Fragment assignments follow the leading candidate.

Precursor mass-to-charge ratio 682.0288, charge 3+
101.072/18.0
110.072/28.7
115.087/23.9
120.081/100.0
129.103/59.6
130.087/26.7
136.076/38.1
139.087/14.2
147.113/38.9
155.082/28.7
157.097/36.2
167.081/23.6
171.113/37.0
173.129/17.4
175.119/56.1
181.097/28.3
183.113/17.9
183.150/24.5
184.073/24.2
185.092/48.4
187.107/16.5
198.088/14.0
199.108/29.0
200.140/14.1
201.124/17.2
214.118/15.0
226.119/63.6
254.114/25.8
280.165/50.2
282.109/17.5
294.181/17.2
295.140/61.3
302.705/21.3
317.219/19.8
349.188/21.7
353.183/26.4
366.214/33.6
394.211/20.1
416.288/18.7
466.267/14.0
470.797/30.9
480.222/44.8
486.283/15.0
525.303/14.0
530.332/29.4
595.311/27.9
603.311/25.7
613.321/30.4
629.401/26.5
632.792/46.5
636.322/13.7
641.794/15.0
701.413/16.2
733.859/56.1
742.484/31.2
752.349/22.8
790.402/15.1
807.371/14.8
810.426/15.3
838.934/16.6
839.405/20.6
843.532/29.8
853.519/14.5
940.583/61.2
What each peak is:
| m/z | ion |
|---|---|
| 147.113 | y1 |
| 317.219 | y3 |
| 416.288 | y4 |
| 530.332 | y5 |
| 629.401 | y6 |
| 742.484 | y7 |
| 843.532 | y8 |
| 940.583 | y9 |
| 470.797 | y9++ |
| 185.092 | b2 |
| 613.321 | b6 |
| 129.103 | y1-H2O |
| 130.087 | y1-NH3 |
| 167.081 | b2-H2O |
| 254.114 | b3-H2O |
| 353.183 | b4-H2O |
| 466.267 | b5-H2O |
| 595.311 | b6-H2O |
| 157.097 | a2 |
| 525.303 | int. PTLVN |
| 101.072 | imm Q |
Leading candidate: SPSVLEPQS(ph)VPTLVNVGLK
Posterior probability: 65%
Other possibilities: SPS(ph)VLEPQSVPTLVNVGLK (prob. 25%); S(ph)PSVLEPQSVPTLVNVGLK (prob. 10%)
From protein: Thiamine thiazole synthase (NCU06110, Q1K6I4)
Residues: 2-20
Species: Neurospora crassa
Precursor neutral mass: 2043.065 Da

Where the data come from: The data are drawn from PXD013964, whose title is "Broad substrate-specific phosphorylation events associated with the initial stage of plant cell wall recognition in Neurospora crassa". Organism: Neurospora crassa. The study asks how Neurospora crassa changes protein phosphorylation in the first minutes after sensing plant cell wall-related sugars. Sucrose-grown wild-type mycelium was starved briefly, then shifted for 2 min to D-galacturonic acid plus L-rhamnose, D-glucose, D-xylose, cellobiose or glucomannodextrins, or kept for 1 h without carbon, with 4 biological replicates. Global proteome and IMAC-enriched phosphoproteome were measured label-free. Recorded for this sample: strain: FGSC 2489; genotype: wild type; medium: Vogel's salts, pre-grown on 2% sucrose; treatment: D-xylose; dose: 2 mM; time: 2 minute; extract: IMAC phosphopeptide enrichment. The proteins were cleaved with trypsin. The peptides were measured on Q Exactive.